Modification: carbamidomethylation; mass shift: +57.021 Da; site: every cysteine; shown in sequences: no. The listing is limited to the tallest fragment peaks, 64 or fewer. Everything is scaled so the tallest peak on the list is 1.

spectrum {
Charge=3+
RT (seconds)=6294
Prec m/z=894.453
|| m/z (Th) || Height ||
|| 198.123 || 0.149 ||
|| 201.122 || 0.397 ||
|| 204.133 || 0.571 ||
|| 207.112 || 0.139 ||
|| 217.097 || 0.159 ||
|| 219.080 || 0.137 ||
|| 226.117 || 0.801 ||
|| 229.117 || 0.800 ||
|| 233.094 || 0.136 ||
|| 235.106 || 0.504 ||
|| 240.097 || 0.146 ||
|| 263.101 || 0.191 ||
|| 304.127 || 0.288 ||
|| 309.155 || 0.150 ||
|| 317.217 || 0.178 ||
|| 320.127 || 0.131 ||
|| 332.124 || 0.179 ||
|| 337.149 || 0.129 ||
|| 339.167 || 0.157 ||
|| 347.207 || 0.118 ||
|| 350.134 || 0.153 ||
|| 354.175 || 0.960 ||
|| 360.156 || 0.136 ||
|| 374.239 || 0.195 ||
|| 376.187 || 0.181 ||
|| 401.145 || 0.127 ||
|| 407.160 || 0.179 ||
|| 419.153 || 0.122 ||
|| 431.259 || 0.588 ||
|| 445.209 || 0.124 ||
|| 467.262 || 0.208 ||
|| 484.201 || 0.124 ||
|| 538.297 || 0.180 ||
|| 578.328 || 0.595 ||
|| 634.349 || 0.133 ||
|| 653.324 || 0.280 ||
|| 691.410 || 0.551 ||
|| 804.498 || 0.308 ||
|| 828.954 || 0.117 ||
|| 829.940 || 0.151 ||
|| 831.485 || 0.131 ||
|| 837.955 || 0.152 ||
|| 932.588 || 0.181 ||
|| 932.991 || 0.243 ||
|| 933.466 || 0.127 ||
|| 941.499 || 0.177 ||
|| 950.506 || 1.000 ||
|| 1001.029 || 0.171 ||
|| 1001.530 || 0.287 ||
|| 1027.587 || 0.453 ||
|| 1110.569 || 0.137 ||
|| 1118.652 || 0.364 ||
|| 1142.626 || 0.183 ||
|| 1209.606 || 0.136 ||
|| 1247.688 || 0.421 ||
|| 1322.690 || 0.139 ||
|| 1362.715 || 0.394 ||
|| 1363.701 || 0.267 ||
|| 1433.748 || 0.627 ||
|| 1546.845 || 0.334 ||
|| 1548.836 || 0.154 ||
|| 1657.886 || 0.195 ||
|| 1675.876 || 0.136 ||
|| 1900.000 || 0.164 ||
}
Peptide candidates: {"LDFSSMTPQQLADEGEKIIFGGIGK": "almost certain"}
Modified residues: none
Bond coverage: 18 of 24
From protein: Putative dihem cytochrome c (NITMOv2_3642, A0A0K2GGR8)
Measured neutral mass: 2680.337 Da
Fragment assignments:
198.123,internal PQ-CO
201.122,a2
204.133,y2
207.112,internal FS-CO
217.097,internal FS-H2O
219.080,internal SM
226.117,internal PQ
229.117,b2
233.094,internal MT
235.106,internal FS
263.101,internal DF
317.217,y3
320.127,internal SMT
332.124,internal DFS-H2O
350.134,internal DFS
354.175,internal PQQ
374.239,y4
376.187,b3
407.160,internal SSMT
431.259,y5
445.209,b4-H2O
467.262,internal PQQL
538.297,internal PQQLA
578.328,y6
653.324,internal PQQLAD
691.410,y7
804.498,y8
828.954,y16-H2O++
837.955,y16++
932.588,y9
941.499,y18-H2O++
950.506,y18++
1001.029,y19++
1001.530,y19++ M+1
1118.652,y11
1247.688,y12
1362.715,y13
1433.748,y14
1546.845,y15
1657.886,y16-NH3
1900.000,y18

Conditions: Sample species: Nitrospira moscoviensis. Digestion enzyme: trypsin. Instrument of acquisition: Q Exactive.